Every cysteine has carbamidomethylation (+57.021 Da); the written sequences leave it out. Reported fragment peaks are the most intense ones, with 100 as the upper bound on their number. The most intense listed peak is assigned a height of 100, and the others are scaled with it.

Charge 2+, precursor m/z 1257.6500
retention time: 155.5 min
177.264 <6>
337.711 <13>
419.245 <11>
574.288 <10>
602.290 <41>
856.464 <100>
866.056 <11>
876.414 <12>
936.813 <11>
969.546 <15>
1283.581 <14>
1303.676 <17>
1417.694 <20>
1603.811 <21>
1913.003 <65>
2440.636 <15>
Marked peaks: 856.464 is y8; 969.546 is y9 +I; 1417.694 is y13; 1603.811 is y15 +SV; 1913.003 is y18 +PVL; 602.290 is b6
Proposed peptide: TPFGQAPVLSVDGFEIPQSAAINR
Estimated probability: 0.60
Close rivals: n/a

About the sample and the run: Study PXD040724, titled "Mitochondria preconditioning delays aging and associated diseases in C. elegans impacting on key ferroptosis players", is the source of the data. Species: Caenorhabditis elegans. Recorded for this sample: material: whole worms; extract: tryptic digest of worm lysate. Protease: trypsin. Instrument for these spectra: Q Exactive.